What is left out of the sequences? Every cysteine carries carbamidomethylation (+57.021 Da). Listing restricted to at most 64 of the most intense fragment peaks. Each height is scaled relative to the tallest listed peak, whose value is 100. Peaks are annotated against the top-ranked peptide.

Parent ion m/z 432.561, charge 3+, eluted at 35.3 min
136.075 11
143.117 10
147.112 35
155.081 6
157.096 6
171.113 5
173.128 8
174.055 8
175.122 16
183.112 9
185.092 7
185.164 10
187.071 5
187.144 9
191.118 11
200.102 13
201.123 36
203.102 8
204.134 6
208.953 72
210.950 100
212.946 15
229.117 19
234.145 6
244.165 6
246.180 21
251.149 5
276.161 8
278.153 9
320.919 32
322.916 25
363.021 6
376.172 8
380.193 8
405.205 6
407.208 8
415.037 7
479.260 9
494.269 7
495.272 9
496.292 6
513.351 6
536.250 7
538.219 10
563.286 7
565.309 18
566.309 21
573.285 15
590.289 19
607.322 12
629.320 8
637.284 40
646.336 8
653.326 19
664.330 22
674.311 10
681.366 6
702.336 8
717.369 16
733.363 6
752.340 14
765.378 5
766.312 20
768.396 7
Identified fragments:
590.289	y5
175.122	y1
607.322	b5
479.260	b4
276.161	y2
380.193	b3
405.205	y3
251.149	b2
Interpretation: HIEVQVGQETR
Match probability: 90%
Modifications: none; Theoretical neutral mass: 1294.6630 Da; Bonds covered: 8 of 10; Observed mass: 1294.661 Da; Order not fixed by the main ion series: H1-I2, G7-Q8

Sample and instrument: Species sampled: Cricetulus griseus. Conditions of this sample: strain: CHO-K1 (monoclonal antibody producing); material: cells; medium: SFM-II; treatment: temperature shift to 31 °C. Enzyme used for proteolysis: trypsin. Instrument = Orbitrap Eclipse; fragmentation = HCD.